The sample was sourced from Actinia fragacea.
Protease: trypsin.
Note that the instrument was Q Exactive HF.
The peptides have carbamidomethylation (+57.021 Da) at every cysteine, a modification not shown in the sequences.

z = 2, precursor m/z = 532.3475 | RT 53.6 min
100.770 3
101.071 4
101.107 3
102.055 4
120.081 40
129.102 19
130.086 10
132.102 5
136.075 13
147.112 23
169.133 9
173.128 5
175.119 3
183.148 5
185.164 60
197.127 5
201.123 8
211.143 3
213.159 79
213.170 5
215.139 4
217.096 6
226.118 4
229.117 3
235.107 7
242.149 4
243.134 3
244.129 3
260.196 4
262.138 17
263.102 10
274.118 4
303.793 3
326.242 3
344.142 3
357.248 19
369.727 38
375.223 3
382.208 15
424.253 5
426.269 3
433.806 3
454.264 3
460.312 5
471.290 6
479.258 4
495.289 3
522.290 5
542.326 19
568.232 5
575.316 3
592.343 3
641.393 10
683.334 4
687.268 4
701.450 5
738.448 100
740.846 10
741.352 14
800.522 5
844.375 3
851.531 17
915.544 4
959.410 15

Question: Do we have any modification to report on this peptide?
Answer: None.

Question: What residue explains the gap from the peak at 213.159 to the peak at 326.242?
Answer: The two peaks differ by 113.083; this matches leucine or isoleucine (L/I), residue mass 113.084.

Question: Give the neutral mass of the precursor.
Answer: Using (m/z − 1.00728) × 2, the mass is 1062.680 Da.

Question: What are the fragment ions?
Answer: immonium K at 101.107, y1-H2O at 129.102, y1-NH3 at 130.086, y1 at 147.112, int. PV-CO at 169.133, int. IP-CO at 183.148, a2 at 185.164, int. PV at 197.127, int. IP at 211.143, b2 at 213.159, y2 at 260.196, b3 at 326.242, y3 at 357.248, y7^2 at 369.727, int. PVAN at 382.208, y8^2 at 426.269, y4-NH3 at 454.264, y4 at 471.290, int. PVANP at 479.258, y5 at 542.326, int. PVANPL at 592.343, y6 at 641.393, y7 at 738.448, y8 at 851.531

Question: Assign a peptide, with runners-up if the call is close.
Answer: LVIPVANPLK (99%)

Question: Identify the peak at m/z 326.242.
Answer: The peak at m/z 326.242 is assigned to b3, which represents the first 3 residues (LVI), charge 1+.

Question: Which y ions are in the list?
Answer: y1, y2, y3, y4, y5, y6, y7 and y8.

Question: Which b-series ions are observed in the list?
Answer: b2 and b3.